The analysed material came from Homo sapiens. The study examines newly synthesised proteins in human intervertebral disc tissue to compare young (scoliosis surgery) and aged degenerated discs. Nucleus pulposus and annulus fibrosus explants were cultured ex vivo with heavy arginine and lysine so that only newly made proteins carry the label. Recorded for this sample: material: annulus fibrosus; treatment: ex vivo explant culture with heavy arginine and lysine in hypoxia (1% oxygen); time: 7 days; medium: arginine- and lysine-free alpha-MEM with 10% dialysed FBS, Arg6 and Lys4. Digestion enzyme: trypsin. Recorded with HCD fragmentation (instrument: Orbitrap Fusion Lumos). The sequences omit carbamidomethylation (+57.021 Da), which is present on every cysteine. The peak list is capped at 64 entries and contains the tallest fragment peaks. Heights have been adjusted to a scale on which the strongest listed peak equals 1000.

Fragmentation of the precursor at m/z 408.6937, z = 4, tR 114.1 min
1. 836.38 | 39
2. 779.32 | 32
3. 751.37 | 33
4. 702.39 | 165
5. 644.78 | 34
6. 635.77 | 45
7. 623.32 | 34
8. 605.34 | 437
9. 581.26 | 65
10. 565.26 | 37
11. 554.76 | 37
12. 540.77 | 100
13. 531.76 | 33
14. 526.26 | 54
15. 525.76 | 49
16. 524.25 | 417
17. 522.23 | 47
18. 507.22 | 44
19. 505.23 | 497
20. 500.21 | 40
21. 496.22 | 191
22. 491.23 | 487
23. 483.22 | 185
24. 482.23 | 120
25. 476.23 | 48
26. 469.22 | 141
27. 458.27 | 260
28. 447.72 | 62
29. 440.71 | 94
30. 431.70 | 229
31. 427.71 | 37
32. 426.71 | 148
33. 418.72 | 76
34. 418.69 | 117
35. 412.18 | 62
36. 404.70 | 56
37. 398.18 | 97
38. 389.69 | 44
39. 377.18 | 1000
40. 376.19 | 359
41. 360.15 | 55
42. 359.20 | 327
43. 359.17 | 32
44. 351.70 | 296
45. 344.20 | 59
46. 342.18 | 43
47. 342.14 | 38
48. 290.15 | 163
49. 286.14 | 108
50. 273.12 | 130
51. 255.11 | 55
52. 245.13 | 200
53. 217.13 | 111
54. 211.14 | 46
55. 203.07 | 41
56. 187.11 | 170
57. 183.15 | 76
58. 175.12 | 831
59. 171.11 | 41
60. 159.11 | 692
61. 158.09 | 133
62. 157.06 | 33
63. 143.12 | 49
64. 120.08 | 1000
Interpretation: SVLGDVGITEVFSDR with a calcium ion in place of two protons (+37.947 Da) (unlocalised)
Confidence in the match: 0.40
Ion assignments:
1. 836.38 | 39 [y7-NH3]
2. 779.32 | 32 [n/a]
3. 751.37 | 33 [n/a]
4. 702.39 | 165 [n/a]
5. 644.78 | 34 [n/a]
6. 635.77 | 45 [n/a]
7. 623.32 | 34 [y5]
8. 605.34 | 437 [n/a]
9. 581.26 | 65 [n/a]
10. 565.26 | 37 [n/a]
11. 554.76 | 37 [n/a]
12. 540.77 | 100 [n/a]
13. 531.76 | 33 [n/a]
14. 526.26 | 54 [n/a]
15. 525.76 | 49 [n/a]
16. 524.25 | 417 [y4]
17. 522.23 | 47 [n/a]
18. 507.22 | 44 [y4-NH3]
19. 505.23 | 497 [n/a]
20. 500.21 | 40 [n/a]
21. 496.22 | 191 [n/a]
22. 491.23 | 487 [n/a]
23. 483.22 | 185 [n/a]
24. 482.23 | 120 [n/a]
25. 476.23 | 48 [n/a]
26. 469.22 | 141 [n/a]
27. 458.27 | 260 [n/a]
28. 447.72 | 62 [n/a]
29. 440.71 | 94 [n/a]
30. 431.70 | 229 [n/a]
31. 427.71 | 37 [n/a]
32. 426.71 | 148 [n/a]
33. 418.72 | 76 [n/a]
34. 418.69 | 117 [y7-NH3^2]
35. 412.18 | 62 [n/a]
36. 404.70 | 56 [n/a]
37. 398.18 | 97 [n/a]
38. 389.69 | 44 [n/a]
39. 377.18 | 1000 [y3]
40. 376.19 | 359 [internal EVF]
41. 360.15 | 55 [y3-NH3]
42. 359.20 | 327 [n/a]
43. 359.17 | 32 [y3-H2O]
44. 351.70 | 296 [n/a]
45. 344.20 | 59 [n/a]
46. 342.18 | 43 [n/a]
47. 342.14 | 38 [n/a]
48. 290.15 | 163 [y2]
49. 286.14 | 108 [n/a]
50. 273.12 | 130 [y2-NH3]
51. 255.11 | 55 [n/a]
52. 245.13 | 200 [n/a]
53. 217.13 | 111 [n/a]
54. 211.14 | 46 [n/a]
55. 203.07 | 41 [internal SD]
56. 187.11 | 170 [b2]
57. 183.15 | 76 [n/a]
58. 175.12 | 831 [y1]
59. 171.11 | 41 [internal LG]
60. 159.11 | 692 [a2]
61. 158.09 | 133 [y1-NH3]
62. 157.06 | 33 [n/a]
63. 143.12 | 49 [internal LG-CO]
64. 120.08 | 1000 [imm F]